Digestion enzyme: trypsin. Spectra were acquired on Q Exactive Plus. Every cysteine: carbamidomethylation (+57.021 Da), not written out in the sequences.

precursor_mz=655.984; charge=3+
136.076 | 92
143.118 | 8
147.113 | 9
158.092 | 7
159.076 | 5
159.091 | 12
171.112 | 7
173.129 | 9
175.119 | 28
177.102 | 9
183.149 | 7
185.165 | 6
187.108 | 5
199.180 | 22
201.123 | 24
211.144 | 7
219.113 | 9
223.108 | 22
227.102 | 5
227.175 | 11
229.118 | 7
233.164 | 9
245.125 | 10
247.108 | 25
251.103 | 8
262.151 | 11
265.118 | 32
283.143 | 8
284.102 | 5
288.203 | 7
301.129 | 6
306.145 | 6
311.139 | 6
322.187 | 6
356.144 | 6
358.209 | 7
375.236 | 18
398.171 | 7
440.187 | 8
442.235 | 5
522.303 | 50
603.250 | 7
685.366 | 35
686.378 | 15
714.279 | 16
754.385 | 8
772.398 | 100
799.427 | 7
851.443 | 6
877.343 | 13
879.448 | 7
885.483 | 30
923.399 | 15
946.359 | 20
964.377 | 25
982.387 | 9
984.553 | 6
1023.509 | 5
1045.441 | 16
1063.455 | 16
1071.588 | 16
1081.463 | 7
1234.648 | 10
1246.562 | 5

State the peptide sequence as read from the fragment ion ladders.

Precursor neutral mass is 1964.930 Da (m/z 655.984, charge state 3+).

For the y series, read from the C-terminus and start from water plus a proton (19.018):
y1 175.119: +156.101 = R
y2 262.151: +87.032 = S
y3 375.236: +113.085 = L/I
y4 522.303: +147.067 = F
y5 685.366: +163.063 = Y
y6 772.398: +87.032 = S
y7 885.483: +113.085 = L/I
y8 984.553: +99.070 = V
y9 1071.588: +87.035 = S
y10 1234.648: +163.060 = Y
The whole peptide (MH+) lies 731.29 above the last y ion, matching an unresolved gap

The b series is read from the N-terminus and starts from a proton (1.007):
b? 982.387: +981.380 = an unresolved gap
b? 1081.463: +99.076 = V

Reading, N- to C-terminus: <731.29>YSVLSYFLSR (unresolved stretches are given as masses). Read L as L or I.

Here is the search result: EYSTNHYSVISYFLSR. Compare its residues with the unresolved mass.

The gap of 731.29 is EYSTNH, calculated 731.287.
Whole peptide: calculated 1964.927 Da, measured 1964.930.

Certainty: 99%
Fragment assignments:
772.398 y6
136.076 immonium Y
522.303 y4
685.366 y5
265.118 a2
885.483 y7
175.119 y1
964.377 b8-H2O
201.123 internal IS
223.108 internal YS-CO
375.236 y3
1071.588 y9
1063.455 b9-H2O
714.279 b6-H2O
877.343 b7-H2O
262.151 y2
245.125 y2-NH3
1234.648 y10
173.129 internal IS-CO
982.387 b8
251.103 internal YS
754.385 y6-H2O
283.143 internal YF-CO
440.187 internal STNH
398.171 internal SYF
158.092 y1-NH3
1081.463 b9
358.209 y3-NH3
311.139 internal YF
984.553 y8
301.129 internal HY
187.108 internal SV